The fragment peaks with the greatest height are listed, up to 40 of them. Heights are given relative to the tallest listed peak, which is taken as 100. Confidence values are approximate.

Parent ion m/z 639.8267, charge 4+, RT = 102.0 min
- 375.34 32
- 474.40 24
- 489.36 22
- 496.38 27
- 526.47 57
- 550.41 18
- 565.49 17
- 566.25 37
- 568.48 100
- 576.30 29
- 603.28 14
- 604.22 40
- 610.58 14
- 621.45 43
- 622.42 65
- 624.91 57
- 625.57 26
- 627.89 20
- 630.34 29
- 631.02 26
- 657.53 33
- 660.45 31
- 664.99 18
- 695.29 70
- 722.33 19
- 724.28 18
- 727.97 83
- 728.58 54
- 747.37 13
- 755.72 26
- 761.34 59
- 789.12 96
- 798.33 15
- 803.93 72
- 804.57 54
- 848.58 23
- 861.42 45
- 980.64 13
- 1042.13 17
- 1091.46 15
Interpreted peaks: 980.64 is y8, 747.37 is b7, 568.48 is b11^2, 624.91 is b12^2 +I, 660.45 is b13^2 +A, 724.28 is b14^2 +Q, 789.12 is b15^2 +E, 526.47 is b15^3, 576.30 is y5-17
Leading candidate: K[Label:13C(6)]GDSHSEMGSLIAQELNC[Carbamidomethyl]IVVEK[Label:13C(6)] (prob. 0.65)
Precursor neutral mass: 2555.278 Da

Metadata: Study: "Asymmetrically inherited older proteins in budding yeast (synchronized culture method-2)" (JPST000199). The specimen is from Saccharomyces cerevisiae. Recorded for this sample: run type: fraction series; material: daughter cells; time: one synchronized cell cycle from virgin G1 cells; fraction: 6. Protein digestion was performed with trypsin. Measured on LTQ Orbitrap. Fragment tolerance: 0.5 m/z.